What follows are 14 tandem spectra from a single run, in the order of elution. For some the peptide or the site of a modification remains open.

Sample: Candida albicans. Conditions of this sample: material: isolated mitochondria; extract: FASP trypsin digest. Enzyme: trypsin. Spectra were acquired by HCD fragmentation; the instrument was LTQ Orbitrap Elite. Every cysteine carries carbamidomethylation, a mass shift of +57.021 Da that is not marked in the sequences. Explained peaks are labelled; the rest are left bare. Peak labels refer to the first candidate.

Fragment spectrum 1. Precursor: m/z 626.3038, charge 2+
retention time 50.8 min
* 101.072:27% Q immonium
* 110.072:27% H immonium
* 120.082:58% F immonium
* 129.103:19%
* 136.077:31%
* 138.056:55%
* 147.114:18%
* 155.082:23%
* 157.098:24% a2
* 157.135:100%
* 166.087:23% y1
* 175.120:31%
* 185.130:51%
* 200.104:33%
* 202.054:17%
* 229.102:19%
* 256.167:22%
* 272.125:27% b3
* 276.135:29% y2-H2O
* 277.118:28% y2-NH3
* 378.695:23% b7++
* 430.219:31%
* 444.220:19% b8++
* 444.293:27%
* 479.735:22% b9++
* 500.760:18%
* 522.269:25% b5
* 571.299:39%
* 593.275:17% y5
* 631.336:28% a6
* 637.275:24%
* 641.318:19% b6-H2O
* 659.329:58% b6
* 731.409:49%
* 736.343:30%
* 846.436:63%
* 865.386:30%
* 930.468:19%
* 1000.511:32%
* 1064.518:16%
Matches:
* SPSHLHPMAQF (99%)
Formula: C56H82N16O15S; Calculated mass: 1250.5866 Da; Precursor neutral mass: 1250.593 Da

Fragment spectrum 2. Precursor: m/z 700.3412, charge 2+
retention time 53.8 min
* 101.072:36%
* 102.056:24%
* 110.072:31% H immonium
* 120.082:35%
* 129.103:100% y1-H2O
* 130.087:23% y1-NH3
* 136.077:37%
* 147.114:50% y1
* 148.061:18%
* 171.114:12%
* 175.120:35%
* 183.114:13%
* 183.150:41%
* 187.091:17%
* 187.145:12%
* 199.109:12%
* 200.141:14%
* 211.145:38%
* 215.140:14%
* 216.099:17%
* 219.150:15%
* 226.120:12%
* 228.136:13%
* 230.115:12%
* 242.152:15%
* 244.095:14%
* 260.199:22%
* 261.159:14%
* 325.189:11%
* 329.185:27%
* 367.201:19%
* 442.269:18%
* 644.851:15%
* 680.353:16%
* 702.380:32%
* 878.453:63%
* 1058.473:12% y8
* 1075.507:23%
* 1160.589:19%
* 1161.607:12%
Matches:
* LDINHWLDMDK (15%)
* VFAQACSEPQLK plus a sodium ion in place of a proton (+21.982 Da), site not determined (10%)
* none of these (75%)
Precursor neutral mass: 1398.668 Da

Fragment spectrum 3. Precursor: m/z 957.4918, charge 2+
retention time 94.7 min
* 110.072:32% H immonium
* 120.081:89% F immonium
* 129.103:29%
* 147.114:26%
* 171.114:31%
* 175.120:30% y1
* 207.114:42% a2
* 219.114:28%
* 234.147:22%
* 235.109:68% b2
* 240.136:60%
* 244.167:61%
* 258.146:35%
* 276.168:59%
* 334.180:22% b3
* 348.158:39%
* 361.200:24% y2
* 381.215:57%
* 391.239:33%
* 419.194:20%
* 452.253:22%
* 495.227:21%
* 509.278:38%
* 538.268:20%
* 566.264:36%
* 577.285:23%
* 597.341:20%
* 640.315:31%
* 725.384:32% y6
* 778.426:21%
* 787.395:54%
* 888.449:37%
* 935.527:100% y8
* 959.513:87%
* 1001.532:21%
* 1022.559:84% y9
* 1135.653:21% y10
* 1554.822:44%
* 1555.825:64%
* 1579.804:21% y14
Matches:
* SFVESNNLSPIGAHVWR selected as M+1 (99%)
Formula: C86H129N25O25; Calculated mass: 1911.9591 Da; Precursor neutral mass: 1912.969 Da (M+1 peak)

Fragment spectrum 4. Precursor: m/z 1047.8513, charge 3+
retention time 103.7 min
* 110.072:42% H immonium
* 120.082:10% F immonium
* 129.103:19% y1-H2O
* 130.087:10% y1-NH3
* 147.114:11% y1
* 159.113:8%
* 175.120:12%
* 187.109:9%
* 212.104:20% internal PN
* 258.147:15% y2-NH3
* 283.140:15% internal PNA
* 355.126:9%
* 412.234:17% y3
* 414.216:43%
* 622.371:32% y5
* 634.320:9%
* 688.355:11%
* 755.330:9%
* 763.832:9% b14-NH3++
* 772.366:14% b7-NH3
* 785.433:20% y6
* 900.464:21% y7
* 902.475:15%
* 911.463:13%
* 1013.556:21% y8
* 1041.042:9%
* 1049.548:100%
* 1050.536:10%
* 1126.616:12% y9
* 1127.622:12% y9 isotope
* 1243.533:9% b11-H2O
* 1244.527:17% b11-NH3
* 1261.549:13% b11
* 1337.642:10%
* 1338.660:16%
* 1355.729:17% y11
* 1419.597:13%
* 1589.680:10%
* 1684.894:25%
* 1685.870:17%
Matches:
* QFKGDNVDQNDPNALETQLIDYPLHQK selected as M+1 (75%)
* QFKGDNVDQNDPN[+0.9840]ALETQLIDYPLHQK (10%)
Precursor neutral mass: 3140.532 Da (M+1 peak)

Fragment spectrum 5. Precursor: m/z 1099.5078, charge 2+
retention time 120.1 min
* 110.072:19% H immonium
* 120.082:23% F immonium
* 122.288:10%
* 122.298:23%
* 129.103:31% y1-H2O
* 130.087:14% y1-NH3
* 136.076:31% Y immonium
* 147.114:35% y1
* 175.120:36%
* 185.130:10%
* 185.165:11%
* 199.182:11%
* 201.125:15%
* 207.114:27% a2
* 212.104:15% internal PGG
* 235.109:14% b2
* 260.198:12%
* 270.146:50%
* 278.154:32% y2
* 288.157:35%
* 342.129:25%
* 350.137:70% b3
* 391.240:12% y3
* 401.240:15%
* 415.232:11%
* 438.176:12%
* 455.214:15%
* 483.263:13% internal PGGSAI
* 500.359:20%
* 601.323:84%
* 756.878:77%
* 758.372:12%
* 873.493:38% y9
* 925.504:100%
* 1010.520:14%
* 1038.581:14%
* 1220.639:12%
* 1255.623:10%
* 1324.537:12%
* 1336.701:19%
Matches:
* AYDLSDFMDEHPGGSAIIMK selected as M+1 (90%)
Formula: C96H145N23O32S2; Calculated mass: 2195.9867 Da; Precursor neutral mass: 2197.001 Da (M+1 peak)

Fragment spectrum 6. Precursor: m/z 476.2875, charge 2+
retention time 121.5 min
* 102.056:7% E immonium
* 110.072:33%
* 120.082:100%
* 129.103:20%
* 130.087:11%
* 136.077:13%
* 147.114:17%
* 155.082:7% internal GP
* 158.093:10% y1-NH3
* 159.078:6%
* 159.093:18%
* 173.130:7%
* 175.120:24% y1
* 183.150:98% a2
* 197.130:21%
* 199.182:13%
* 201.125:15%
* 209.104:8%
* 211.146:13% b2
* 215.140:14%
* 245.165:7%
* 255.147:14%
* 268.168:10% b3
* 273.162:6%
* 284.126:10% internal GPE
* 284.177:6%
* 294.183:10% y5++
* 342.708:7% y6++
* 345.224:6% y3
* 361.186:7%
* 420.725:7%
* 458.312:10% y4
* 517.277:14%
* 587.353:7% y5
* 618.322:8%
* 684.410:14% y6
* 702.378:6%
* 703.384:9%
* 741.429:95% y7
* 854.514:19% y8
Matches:
* PIGPELLGR (99%)
Formula: C43H74N12O12; Calculated mass: 950.5549 Da; Precursor neutral mass: 950.560 Da

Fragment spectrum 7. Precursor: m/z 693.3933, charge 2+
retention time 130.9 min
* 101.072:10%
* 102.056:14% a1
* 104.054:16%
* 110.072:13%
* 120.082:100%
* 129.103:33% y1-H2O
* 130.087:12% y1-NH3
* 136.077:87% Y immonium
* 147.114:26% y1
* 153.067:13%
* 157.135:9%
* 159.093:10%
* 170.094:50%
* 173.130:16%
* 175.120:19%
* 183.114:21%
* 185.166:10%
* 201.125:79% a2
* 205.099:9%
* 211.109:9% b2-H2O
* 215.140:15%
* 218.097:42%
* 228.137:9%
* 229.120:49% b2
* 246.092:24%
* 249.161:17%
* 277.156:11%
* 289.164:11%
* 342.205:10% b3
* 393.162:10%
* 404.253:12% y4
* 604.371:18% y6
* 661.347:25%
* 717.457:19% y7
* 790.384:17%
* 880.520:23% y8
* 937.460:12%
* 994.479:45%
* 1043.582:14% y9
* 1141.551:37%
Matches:
* EVLYYLSLGSLK selected as M+1 (99%)
Formula: C66H105N13O19; Calculated mass: 1383.7650 Da; Precursor neutral mass: 1384.772 Da (M+1 peak)

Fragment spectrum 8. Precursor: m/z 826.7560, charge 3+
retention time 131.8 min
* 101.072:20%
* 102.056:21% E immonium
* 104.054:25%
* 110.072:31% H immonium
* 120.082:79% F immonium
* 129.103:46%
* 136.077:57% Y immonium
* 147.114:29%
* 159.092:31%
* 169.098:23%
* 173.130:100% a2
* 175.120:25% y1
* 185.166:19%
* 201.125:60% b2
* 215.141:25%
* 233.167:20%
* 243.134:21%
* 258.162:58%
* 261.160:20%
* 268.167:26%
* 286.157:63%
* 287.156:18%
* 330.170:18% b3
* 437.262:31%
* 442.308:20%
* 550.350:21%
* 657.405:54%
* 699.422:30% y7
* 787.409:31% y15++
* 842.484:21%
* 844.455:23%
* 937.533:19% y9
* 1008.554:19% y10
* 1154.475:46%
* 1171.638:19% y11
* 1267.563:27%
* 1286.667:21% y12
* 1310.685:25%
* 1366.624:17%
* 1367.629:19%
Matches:
* SLEEANFISSIDYATHGGSIPLR selected as M+1 (90%)
Formula: C109H169N29O37; Calculated mass: 2476.2234 Da; Precursor neutral mass: 2477.246 Da (M+1 peak)

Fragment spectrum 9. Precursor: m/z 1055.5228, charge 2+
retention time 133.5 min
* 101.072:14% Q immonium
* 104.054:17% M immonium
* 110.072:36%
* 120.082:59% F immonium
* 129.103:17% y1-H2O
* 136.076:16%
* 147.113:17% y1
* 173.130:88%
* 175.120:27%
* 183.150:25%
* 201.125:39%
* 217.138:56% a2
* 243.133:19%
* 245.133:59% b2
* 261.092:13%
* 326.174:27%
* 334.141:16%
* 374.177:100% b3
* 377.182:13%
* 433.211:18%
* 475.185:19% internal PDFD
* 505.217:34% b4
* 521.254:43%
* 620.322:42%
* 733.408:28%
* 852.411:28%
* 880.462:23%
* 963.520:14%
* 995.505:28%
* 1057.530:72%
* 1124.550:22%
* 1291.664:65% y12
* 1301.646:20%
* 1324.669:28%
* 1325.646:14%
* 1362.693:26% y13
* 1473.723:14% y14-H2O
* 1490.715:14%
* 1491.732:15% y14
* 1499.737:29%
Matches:
* MLEMIQ[+0.9840]APDFDSQLAATVK selected as M+1 (80%)
* none of these (20%)
Precursor neutral mass: 2109.031 Da (M+1 peak)

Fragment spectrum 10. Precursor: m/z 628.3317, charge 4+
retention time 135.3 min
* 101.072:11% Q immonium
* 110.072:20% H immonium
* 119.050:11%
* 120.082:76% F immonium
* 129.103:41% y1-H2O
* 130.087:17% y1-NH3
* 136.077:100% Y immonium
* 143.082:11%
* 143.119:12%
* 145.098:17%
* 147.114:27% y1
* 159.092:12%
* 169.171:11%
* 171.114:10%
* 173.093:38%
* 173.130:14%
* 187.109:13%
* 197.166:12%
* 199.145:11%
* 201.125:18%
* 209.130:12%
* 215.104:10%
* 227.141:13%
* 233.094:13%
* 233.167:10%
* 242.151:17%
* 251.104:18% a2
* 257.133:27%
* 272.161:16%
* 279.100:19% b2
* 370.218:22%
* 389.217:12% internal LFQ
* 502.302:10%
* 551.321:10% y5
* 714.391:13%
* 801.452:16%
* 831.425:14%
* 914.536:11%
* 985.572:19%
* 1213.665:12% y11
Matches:
* YDVDLFQSSLKPDIHTVSGLFK selected as M+1 (55%)
* none of these (45%)
Precursor neutral mass: 2509.298 Da (M+1 peak)

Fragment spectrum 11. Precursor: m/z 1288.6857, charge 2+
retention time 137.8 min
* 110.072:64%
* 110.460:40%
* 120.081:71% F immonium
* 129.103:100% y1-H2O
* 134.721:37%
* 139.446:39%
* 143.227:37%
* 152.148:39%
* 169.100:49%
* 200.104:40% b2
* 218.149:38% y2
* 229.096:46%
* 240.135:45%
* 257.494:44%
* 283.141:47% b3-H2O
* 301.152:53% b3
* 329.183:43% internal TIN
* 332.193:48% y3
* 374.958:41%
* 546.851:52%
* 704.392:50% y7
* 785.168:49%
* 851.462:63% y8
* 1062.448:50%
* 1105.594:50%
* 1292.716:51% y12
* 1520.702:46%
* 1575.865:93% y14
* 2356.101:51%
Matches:
* AQTINNTEKPWLQSIFSTAINAK selected as M+1 (85%)
* none of these (15%)
Formula: C115H183N31O36; Calculated mass: 2574.3442 Da; Precursor neutral mass: 2575.357 Da (M+1 peak)

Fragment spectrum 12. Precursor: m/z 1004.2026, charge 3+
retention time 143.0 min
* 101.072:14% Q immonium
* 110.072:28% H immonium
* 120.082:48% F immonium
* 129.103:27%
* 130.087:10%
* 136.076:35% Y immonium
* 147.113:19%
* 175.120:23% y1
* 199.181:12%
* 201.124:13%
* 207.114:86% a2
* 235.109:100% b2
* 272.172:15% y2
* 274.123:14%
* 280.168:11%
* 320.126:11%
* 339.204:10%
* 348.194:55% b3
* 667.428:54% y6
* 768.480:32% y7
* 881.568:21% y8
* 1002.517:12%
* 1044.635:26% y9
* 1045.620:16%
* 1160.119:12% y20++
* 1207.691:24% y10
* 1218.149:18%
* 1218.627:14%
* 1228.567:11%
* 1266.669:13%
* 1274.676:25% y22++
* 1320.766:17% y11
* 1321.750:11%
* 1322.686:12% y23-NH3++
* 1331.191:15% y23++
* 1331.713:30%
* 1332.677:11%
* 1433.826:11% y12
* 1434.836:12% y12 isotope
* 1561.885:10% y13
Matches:
* SFILNDSTTETTHQLLYYLTPAVKPR selected as M+2 (98%)
Formula: C137H214N34O42; Calculated mass: 3007.5655 Da; Precursor neutral mass: 3009.586 Da (M+2 peak)

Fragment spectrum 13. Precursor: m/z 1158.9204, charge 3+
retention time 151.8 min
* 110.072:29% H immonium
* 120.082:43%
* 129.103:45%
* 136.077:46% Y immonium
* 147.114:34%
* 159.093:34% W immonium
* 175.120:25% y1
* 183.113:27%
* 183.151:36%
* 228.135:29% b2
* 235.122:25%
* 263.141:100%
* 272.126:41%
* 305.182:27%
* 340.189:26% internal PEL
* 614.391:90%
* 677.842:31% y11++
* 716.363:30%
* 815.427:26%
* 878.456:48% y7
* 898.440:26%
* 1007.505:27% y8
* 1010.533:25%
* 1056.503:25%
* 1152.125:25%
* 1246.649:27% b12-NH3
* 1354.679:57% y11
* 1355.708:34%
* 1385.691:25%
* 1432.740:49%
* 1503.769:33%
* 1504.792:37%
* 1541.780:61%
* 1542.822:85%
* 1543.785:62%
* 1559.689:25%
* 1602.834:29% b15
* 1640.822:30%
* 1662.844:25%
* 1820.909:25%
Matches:
* ININLHGSVLDSPELMWAEPHLEPIYQAMR selected as M+1 (50%)
* ININ[+0.9840]LHGSVLDSPELMWAEPHLEPIYQAMR (10%)
* none of these (40%)
Precursor neutral mass: 3473.739 Da (M+1 peak)

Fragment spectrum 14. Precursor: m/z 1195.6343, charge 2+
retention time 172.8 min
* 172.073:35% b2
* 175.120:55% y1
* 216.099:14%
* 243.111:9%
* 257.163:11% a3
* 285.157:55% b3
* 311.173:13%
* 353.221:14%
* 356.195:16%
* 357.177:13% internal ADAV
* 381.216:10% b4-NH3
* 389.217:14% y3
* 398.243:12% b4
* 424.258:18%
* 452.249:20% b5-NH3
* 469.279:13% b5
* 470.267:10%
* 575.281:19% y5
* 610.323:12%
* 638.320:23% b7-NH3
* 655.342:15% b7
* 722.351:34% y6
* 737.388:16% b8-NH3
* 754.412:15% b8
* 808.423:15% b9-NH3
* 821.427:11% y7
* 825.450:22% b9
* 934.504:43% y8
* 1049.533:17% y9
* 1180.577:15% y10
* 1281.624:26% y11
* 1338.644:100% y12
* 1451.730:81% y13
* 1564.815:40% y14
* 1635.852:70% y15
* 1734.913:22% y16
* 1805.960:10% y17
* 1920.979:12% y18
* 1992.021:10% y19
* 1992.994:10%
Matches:
* GNLLADAVAIIGTMDLVFGEVDR selected as M+1 (98%)
Formula: C105H173N27O34S; Calculated mass: 2388.2359 Da; Precursor neutral mass: 2389.254 Da (M+1 peak)